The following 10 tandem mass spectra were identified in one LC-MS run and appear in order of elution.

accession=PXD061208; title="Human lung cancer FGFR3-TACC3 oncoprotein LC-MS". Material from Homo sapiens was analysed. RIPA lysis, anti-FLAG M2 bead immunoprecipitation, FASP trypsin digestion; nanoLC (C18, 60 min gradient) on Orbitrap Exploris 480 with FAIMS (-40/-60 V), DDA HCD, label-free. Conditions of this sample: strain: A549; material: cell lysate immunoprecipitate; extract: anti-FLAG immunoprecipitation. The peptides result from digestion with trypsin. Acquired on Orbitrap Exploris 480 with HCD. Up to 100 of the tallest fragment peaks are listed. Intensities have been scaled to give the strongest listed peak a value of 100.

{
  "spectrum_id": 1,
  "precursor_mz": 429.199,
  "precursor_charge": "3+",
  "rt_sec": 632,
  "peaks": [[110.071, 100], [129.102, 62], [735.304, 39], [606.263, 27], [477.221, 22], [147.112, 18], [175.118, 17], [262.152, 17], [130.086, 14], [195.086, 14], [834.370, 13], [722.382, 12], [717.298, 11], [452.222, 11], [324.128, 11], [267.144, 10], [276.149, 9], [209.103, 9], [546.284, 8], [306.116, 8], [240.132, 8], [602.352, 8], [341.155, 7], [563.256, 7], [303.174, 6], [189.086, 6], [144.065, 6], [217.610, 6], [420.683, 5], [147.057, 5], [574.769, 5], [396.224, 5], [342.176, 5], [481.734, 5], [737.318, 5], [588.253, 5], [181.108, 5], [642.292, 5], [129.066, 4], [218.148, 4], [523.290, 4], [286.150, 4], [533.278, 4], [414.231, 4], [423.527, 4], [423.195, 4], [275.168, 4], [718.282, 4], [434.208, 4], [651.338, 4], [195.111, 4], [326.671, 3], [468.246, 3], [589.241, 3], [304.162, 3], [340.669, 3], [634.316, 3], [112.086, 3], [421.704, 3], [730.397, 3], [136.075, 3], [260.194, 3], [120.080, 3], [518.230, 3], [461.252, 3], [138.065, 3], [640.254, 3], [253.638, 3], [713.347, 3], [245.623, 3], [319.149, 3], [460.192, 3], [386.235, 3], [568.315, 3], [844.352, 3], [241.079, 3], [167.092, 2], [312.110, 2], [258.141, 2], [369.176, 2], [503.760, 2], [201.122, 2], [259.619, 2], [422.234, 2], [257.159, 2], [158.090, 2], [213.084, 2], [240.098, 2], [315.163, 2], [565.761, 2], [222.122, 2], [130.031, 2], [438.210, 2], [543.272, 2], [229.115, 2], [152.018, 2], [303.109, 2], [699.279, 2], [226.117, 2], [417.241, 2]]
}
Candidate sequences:
1. HGEKVEEC[+71.0371]QR, 90%
Protein: Plectin (PLEC, Q15149); Protein's organism: Homo sapiens
Identified fragments: 110.071 is immonium H, 735.304 is y5, 606.263 is y4, 477.221 is y3, 175.118 is y1, 195.086 is b2, 834.370 is y6, 717.298 is y5-18, 452.222 is b4, 324.128 is b3, 267.144 is b5-18^2, 276.149 is b5^2, 306.116 is b3-18, 240.132 is int(EK-18), 303.174 is y2, 217.610 is b4-18^2, 574.769 is y9^2, 481.734 is y7^2, 588.253 is y4-18, 286.150 is y2-17, 533.278 is b5-18, 414.231 is int(GEKV), 423.527 is precursor-17^3, 423.195 is precursor-18^3, 718.282 is y5-17, 434.208 is b4-18, 589.241 is y4-17, 340.669 is b6^2, 112.086 is immonium R-17, 460.192 is y3-17, 167.092 is a2, 258.141 is int(EK), 201.122 is int(VE-28), 158.090 is y1-17, 315.163 is int(GEK), 565.761 is y9-18^2, 229.115 is int(VE), 303.109 is int(C[+71.0371]Q)

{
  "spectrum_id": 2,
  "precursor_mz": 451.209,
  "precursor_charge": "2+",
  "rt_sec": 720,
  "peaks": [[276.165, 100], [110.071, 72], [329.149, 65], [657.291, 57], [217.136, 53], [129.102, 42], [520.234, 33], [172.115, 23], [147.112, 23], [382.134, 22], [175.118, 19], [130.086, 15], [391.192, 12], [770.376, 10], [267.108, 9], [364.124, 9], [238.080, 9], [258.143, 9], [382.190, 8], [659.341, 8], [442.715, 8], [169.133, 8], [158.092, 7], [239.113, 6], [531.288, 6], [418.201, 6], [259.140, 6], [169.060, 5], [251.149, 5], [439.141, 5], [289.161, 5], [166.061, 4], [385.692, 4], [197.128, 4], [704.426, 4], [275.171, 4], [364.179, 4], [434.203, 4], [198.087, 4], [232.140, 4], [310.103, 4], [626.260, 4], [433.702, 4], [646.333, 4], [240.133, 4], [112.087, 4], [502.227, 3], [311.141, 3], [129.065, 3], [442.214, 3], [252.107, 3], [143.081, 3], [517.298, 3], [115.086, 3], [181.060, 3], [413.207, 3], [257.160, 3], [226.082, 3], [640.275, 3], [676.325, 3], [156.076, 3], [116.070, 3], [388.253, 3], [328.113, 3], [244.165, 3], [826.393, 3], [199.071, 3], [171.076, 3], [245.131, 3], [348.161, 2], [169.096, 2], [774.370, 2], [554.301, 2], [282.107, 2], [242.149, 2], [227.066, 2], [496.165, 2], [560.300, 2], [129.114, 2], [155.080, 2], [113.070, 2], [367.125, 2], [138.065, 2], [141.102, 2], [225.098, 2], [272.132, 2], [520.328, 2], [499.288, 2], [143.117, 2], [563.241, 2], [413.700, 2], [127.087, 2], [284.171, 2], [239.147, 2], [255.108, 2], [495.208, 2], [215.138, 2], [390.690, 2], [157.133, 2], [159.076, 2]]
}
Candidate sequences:
1. MIHEDTR, 99%
Molecular formula: C36H60N12O13S; Protein: Pogo transposable element with ZNF domain (POGZ, Q7Z3K3); Protein's organism: Homo sapiens
Identified fragments: 276.165 is y2, 110.071 is immonium H, 329.149 is y5^2, 657.291 is y5, 217.136 is a2, 520.234 is y4, 382.134 is int(HED), 175.118 is y1, 391.192 is y3, 770.376 is y6, 267.108 is int(HE), 364.124 is int(HED-18), 382.190 is b3, 158.092 is y1-17, 239.113 is int(HE-28), 259.140 is y2-17, 251.149 is int(IH), 385.692 is y6^2, 364.179 is b3-18, 626.260 is b5, 112.087 is immonium R-17, 502.227 is y4-18, 252.107 is y4-17^2, 245.131 is b2, 129.114 is immonium R

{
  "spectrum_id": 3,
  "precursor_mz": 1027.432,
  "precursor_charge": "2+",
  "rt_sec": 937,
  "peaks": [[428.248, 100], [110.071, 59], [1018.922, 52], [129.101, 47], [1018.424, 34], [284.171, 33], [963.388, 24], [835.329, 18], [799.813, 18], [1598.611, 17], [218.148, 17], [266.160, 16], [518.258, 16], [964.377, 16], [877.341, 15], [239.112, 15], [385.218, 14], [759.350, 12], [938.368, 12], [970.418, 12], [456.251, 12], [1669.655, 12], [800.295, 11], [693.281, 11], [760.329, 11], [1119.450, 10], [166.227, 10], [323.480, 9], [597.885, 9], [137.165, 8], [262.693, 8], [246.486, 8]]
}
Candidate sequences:
1. DEYERHNSYTC[+71.0371]EATHK, 90%
Identified fragments: 110.071 is immonium H, 1018.922 is precursor-17^2, 129.101 is y1-18, 1018.424 is precursor-18^2, 284.171 is y2, 835.329 is b13^2, 799.813 is b12^2, 1598.611 is b12, 266.160 is y2-18, 877.341 is b14-17^2, 239.112 is int(TH), 385.218 is y3, 759.350 is y6, 456.251 is y4, 1669.655 is b13, 693.281 is b5

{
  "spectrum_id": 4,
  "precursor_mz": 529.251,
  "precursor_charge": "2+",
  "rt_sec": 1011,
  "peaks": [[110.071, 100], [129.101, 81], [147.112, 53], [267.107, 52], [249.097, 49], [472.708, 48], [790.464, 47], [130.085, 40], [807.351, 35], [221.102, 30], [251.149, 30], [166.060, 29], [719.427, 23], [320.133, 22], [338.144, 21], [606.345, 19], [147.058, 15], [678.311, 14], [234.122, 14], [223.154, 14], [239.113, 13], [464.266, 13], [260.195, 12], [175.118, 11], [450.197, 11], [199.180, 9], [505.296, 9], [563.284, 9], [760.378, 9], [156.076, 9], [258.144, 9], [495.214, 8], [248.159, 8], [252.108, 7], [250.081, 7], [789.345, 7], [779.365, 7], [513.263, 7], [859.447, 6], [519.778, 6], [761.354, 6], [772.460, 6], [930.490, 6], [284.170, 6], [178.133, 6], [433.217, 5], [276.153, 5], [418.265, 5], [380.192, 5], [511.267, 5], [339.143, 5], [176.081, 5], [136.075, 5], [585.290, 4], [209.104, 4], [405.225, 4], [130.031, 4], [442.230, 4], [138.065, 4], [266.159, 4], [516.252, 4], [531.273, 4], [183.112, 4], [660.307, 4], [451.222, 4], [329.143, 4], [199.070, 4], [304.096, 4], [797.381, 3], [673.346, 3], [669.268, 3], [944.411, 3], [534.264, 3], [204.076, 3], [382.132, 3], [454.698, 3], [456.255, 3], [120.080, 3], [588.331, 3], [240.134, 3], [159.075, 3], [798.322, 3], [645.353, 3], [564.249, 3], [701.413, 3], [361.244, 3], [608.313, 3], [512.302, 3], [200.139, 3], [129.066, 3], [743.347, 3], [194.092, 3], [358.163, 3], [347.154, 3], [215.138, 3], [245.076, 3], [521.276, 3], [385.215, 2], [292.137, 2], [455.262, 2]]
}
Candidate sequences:
1. LHEDLC[+71.0371]EK, 90%
Protein: Leucine-rich repeat-containing protein 47 (LRRC47, Q8N1G4); Protein's organism: Homo sapiens
Identified fragments: 110.071 is immonium H, 129.101 is y1-18, 147.112 is y1, 472.708 is y7^2, 130.085 is y1-17, 807.351 is y6, 251.149 is b2, 678.311 is y5, 223.154 is a2, 450.197 is y3, 563.284 is y4, 258.144 is y2-18, 495.214 is b4, 789.345 is y6-18, 276.153 is y2, 380.192 is b3, 660.307 is y5-18, 944.411 is y7, 382.132 is int(HED)
Likely interfering peptide: EHALTSGTIK, 2+, precursor 528.79. Ions: 260.195 is y2, 267.107 is b2, 338.144 is b3, 361.244 is y3, 418.265 is y4, 505.296 is y5, 606.345 is y6, 719.427 is y7, 790.464 is y8

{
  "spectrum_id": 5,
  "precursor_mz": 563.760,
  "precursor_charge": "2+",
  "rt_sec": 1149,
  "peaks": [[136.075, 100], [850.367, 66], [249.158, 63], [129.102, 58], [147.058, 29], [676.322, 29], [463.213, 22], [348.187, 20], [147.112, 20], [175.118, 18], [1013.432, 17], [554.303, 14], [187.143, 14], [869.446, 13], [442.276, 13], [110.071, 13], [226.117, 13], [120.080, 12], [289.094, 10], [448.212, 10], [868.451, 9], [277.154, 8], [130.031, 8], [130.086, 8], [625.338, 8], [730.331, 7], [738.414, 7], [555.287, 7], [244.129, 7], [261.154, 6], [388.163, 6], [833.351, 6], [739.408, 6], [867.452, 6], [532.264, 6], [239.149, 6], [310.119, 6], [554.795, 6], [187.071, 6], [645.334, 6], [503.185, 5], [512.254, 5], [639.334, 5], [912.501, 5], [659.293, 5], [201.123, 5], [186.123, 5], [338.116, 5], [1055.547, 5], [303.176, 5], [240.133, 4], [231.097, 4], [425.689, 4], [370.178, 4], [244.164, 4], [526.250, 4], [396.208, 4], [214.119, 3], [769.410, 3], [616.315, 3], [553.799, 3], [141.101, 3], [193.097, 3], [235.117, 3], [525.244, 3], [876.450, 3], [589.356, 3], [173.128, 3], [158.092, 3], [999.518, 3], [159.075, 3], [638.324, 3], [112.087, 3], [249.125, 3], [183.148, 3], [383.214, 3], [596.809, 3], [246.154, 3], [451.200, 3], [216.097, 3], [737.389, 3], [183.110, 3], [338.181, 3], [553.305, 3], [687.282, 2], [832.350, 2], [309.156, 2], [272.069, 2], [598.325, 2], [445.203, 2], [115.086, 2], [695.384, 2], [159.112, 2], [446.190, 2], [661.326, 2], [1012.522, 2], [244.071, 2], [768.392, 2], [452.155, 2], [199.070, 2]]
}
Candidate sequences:
1. LYC[+71.0371]NVDSNK, 90%
Protein: Exosome complex component 10 (EXOSC10, Q01780); Protein's organism: Homo sapiens
Identified fragments: 136.075 is immonium Y, 850.367 is y7, 249.158 is a2, 129.102 is y1-18, 676.322 is y6, 463.213 is y4, 348.187 is y3, 147.112 is y1, 1013.432 is y8, 289.094 is int(C[+71.0371]N), 277.154 is b2, 130.086 is y1-17, 244.129 is y2-17, 261.154 is y2, 388.163 is int(C[+71.0371]NV), 310.119 is int(YC[+71.0371]-28), 659.293 is y6-17, 186.123 is int(NV-28), 338.116 is int(YC[+71.0371]), 425.689 is y7^2, 214.119 is int(NV), 451.200 is b3, 832.350 is y7-18, 445.203 is y4-18, 446.190 is y4-17, 452.155 is int(YC[+71.0371]N)

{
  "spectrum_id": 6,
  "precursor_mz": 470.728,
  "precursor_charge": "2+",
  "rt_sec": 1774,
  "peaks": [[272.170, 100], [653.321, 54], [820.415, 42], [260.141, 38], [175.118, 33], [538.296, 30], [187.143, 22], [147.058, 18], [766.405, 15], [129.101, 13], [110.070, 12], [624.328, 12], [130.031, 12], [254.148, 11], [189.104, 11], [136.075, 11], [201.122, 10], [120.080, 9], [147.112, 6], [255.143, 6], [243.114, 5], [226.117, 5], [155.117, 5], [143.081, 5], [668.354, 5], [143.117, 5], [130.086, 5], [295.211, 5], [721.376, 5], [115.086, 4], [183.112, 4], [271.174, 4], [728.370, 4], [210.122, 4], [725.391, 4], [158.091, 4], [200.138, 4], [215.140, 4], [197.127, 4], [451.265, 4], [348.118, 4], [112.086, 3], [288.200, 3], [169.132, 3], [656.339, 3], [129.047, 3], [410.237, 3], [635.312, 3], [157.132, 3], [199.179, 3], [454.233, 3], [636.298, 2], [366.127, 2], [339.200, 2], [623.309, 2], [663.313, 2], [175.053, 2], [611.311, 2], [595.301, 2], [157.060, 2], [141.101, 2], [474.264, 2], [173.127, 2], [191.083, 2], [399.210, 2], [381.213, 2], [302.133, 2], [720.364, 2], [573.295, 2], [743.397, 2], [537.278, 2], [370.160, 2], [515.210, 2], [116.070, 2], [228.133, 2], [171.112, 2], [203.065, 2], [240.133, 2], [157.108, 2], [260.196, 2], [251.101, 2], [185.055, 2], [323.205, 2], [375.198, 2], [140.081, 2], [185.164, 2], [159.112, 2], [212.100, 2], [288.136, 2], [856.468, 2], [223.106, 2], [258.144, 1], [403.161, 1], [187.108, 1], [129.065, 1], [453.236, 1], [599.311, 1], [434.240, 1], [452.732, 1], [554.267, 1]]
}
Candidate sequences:
1. C[+71.0371]LDSYLR, 90%
Protein: Activating signal cointegrator 1 complex subunit 2 (ASCC2, Q9H1I8); Protein's organism: Homo sapiens
Identified fragments: 653.321 is y5, 260.141 is a2, 175.118 is y1, 538.296 is y4, 147.058 is a1, 766.405 is y6, 136.075 is immonium Y, 271.174 is y2-17, 158.091 is y1-17, 451.265 is y3, 348.118 is int(DSY-18), 112.086 is immonium R-17, 288.200 is y2, 635.312 is y5-18, 636.298 is y5-17, 366.127 is int(DSY), 157.108 is y1-18, 288.136 is b2, 403.161 is b3, 434.240 is y3-17

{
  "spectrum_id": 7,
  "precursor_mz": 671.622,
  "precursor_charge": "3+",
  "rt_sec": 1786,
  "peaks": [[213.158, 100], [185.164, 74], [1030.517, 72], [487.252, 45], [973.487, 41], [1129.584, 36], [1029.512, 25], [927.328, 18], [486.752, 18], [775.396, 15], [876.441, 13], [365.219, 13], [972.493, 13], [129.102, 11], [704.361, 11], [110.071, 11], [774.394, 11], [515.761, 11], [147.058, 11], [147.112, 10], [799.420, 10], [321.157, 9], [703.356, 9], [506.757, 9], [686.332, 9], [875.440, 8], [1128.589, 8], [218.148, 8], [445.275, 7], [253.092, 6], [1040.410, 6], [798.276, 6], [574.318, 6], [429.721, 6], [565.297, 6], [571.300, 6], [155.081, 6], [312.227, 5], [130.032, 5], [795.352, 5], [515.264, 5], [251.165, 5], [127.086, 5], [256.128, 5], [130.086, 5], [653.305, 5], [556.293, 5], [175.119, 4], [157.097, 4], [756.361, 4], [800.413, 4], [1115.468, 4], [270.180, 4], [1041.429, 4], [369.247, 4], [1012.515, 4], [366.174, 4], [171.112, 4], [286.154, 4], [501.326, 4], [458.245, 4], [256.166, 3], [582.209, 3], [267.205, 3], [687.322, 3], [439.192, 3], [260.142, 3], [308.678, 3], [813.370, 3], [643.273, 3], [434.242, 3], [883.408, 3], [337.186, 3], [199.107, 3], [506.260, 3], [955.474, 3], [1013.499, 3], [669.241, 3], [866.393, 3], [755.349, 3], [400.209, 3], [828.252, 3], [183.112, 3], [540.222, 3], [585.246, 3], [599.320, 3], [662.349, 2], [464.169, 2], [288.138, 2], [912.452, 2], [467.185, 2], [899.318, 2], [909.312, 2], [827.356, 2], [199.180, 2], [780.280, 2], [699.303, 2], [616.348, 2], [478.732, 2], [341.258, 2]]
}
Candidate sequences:
1. VDDHDSEEIC[+71.0371]LDHLC[+71.0371]K, 90%
Protein: Zinc finger CCCH-type antiviral protein 1 (ZC3HAV1, Q7Z2W4); Protein's organism: Homo sapiens
Identified fragments: 927.328 is b8, 129.102 is y1-18, 110.071 is immonium H, 147.112 is y1, 799.420 is y6, 321.157 is y2, 686.332 is y5, 1040.410 is b9, 798.276 is b7, 571.300 is y4, 130.086 is y1-17, 286.154 is y4^2, 582.209 is b5, 439.192 is a4, 434.242 is y3, 669.241 is b6, 400.209 is y6^2, 464.169 is b8^2, 467.185 is b4, 909.312 is b8-18, 780.280 is b7-18
Likely interfering peptide: VLVGPTAEENIAK, 2+, precursor 670.87. Ions: 213.158 is b2, 218.148 is y2, 312.227 is b3, 369.247 is b4, 445.275 is y4, 574.318 is y5, 703.356 is y6, 774.394 is y7, 875.440 is y8, 972.493 is y9, 1029.512 is y10, 1128.589 is y11

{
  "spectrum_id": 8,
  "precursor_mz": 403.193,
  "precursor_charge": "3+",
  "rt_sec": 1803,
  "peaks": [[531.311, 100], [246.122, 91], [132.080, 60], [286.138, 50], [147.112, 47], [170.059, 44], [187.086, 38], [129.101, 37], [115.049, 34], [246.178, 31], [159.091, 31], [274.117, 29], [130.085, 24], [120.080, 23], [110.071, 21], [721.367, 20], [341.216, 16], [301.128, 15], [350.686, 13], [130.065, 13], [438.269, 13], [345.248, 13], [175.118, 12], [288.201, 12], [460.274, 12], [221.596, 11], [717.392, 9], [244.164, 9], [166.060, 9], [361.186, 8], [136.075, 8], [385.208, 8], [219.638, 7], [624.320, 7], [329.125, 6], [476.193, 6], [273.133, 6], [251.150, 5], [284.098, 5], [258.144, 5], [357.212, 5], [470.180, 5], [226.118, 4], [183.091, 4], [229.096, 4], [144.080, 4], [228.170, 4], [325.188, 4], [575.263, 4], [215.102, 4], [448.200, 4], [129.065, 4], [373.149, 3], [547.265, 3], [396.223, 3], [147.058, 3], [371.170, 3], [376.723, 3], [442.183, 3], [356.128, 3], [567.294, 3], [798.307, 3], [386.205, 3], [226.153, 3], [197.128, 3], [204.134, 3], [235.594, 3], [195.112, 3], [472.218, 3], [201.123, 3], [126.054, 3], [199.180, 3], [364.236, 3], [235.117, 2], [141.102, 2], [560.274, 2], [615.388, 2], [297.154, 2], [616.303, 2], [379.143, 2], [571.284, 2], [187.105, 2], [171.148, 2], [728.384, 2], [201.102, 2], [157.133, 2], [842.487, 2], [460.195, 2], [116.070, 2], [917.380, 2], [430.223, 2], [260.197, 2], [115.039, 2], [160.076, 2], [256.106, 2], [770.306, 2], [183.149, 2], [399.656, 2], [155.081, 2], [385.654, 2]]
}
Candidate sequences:
1. WYHPGC[+71.0371]FVK, 90%
Protein: Poly [ADP-ribose] polymerase 1 (PARP1, P09874); Protein's organism: Homo sapiens
Identified fragments: 147.112 is y1, 129.101 is y1-18, 246.178 is y2, 159.091 is immonium W, 130.085 is y1-17, 120.080 is immonium F, 110.071 is immonium H, 721.367 is y6, 361.186 is y6^2, 136.075 is immonium Y, 624.320 is y5, 329.125 is int(PGC[+71.0371]), 476.193 is int(PGC[+71.0371]F), 228.170 is y2-18, 575.263 is int(PGC[+71.0371]FV), 567.294 is y4, 197.128 is y3^2, 379.143 is int(GC[+71.0371]F)

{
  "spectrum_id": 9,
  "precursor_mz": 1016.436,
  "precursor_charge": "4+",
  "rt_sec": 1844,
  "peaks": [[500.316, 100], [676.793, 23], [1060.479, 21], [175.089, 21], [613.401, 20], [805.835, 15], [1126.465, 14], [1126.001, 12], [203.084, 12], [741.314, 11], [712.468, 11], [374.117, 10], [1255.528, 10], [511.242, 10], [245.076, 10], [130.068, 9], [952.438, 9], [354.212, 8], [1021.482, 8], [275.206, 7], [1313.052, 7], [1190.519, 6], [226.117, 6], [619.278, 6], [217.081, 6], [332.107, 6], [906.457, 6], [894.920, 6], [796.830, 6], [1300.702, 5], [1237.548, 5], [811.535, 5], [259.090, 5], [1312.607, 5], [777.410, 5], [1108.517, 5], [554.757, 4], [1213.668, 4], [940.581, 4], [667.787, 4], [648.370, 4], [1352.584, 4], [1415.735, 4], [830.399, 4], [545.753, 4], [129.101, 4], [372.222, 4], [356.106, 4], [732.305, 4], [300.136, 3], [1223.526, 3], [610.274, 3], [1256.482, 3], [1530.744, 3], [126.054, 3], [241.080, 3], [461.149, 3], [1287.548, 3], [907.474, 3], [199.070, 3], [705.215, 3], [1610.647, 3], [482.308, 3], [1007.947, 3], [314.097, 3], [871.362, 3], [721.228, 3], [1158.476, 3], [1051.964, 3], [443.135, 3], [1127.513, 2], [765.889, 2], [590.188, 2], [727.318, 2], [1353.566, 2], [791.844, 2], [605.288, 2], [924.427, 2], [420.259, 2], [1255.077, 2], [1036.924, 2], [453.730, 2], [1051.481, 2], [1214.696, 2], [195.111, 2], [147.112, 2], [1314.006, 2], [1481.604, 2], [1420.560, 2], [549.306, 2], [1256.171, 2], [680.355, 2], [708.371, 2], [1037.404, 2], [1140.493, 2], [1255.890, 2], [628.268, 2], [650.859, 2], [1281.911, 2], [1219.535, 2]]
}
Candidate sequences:
1. MAPPPKEVEEDSEDEEMSEDEEDDSSGEEVVIPQKK, 99%
Molecular formula: C166H260N40O74S2; Protein: Nucleolin (NCL, P19338); Protein's organism: Homo sapiens
Identified fragments: 500.316 is y4, 1060.479 is y19^2, 175.089 is a2, 613.401 is y5, 1126.001 is y20^2, 203.084 is b2, 712.468 is y6, 374.117 is int(EED), 245.076 is int(ED), 952.438 is y17^2, 354.212 is int(PQK), 275.206 is y2, 1190.519 is y21^2, 226.117 is int(PQ), 217.081 is int(SE), 332.107 is int(EDS), 894.920 is y16^2, 1300.702 is y12, 811.535 is y7, 259.090 is int(EE), 1108.517 is b10, 1213.668 is y11, 940.581 is y8, 648.370 is int(PPPKEV), 1415.735 is y13, 830.399 is y15^2, 129.101 is y1-18, 356.106 is int(EED-18), 300.136 is b3, 1530.744 is y14, 241.080 is int(EE-18), 461.149 is int(EEDS), 1287.548 is y34^3, 199.070 is int(SE-18), 482.308 is y4-18, 1007.947 is y18-18^2, 314.097 is int(EDS-18), 1051.964 is y19-17^2, 765.889 is y14^2, 420.259 is int(PPPK), 1051.481 is y19-18^2, 195.111 is int(PP), 147.112 is y1, 680.355 is int(PPKEVE), 708.371 is y13^2, 650.859 is y12^2

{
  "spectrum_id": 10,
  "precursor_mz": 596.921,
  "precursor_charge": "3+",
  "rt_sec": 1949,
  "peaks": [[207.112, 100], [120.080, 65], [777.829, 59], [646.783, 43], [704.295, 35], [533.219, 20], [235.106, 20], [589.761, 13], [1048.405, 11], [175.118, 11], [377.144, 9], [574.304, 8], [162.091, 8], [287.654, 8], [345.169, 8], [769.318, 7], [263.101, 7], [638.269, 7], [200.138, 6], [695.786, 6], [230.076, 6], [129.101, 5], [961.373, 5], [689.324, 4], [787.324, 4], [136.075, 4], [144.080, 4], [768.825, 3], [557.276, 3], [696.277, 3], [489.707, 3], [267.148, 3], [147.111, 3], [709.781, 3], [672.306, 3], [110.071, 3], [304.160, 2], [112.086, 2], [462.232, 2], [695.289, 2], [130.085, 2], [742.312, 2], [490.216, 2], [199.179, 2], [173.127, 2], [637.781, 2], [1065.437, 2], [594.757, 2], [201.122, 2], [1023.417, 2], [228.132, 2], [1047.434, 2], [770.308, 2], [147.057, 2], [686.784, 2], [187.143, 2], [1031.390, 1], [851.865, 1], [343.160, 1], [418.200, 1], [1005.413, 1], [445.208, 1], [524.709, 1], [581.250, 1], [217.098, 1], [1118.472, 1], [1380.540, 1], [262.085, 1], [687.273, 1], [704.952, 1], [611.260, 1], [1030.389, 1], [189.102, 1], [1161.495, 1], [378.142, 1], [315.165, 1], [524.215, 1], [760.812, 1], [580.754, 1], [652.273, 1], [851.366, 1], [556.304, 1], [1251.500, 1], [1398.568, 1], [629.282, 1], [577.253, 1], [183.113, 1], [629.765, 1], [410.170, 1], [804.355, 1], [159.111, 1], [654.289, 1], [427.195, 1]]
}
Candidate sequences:
1. SFFDNISC[+71.0371]DDNRER, 90%
Protein: Protein LSM14 homolog A (LSM14A, Q8ND56); Protein's organism: Homo sapiens
Identified fragments: 207.112 is a2, 120.080 is immonium F, 777.829 is y12^2, 646.783 is y10^2, 704.295 is y11^2, 533.219 is y8^2, 235.106 is b2, 589.761 is y9^2, 1048.405 is y8-17, 175.118 is y1, 377.144 is int(FDN), 574.304 is y4, 287.654 is y4^2, 345.169 is y5^2, 769.318 is y12-17^2, 263.101 is int(FD), 638.269 is y10-17^2, 200.138 is int(NI-28), 695.786 is y11-17^2, 230.076 is int(DN), 961.373 is y7-17, 689.324 is y5, 787.324 is y6-17, 768.825 is y12-18^2, 557.276 is y4-17, 489.707 is y7^2, 672.306 is y5-17, 304.160 is y2, 112.086 is immonium R-17, 695.289 is y11-18^2, 173.127 is int(IS-28), 637.781 is y10-18^2, 1065.437 is y8, 201.122 is int(IS), 228.132 is int(NI), 851.865 is y13^2+i, 343.160 is int(DNI), 524.709 is y8-17^2, 581.250 is y9-17^2, 217.098 is b2-18, 262.085 is int(SC[+71.0371]), 1161.495 is y9-17, 315.165 is int(NIS), 524.215 is y8-18^2, 580.754 is y9-18^2, 851.366 is y13^2, 183.113 is int(IS-18), 410.170 is int(FFD), 804.355 is y6